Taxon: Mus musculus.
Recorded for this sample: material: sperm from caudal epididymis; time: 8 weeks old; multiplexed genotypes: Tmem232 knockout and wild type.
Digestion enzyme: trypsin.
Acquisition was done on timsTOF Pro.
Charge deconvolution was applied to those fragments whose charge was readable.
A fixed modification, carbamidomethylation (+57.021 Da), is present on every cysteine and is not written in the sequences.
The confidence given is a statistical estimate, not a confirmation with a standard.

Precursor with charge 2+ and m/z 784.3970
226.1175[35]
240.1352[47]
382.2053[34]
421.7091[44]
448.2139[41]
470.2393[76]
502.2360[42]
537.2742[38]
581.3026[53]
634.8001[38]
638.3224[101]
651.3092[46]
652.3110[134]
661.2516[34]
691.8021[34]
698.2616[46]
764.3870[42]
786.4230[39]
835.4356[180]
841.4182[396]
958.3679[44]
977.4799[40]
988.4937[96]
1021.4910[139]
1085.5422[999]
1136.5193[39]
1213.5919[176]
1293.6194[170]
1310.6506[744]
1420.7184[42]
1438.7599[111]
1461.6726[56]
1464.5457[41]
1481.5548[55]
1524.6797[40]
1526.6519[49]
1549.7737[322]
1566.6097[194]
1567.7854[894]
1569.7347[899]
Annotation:
int PQ	226.1175
b2-H2O	240.1352
int PQPF	470.2393
y5	581.3026
y7	841.4182
y8	988.4937
y9	1085.5422
y10	1213.5919
y11-NH3	1293.6194
y11	1310.6506
y12-H2O	1420.7184
y12	1438.7599
p	1567.7854
Putative IDs: {"EKPQPFPYVYGSR": "near certain"}
Chemical formula: C74H106N18O20 | Calculated mass: 1566.7831 Da | Precursor mass error: -2.3 ppm | Intensity explained: 58% | Bond coverage: 7 of 12 | Source protein: Glucose-6-phosphate 1-dehydrogenase 2 (G6pd2, P97324) | Protein positions: 475-487 | Neutral mass: 1566.779 Da | Residues whose order the peaks leave open: P7-Y8, V9-R13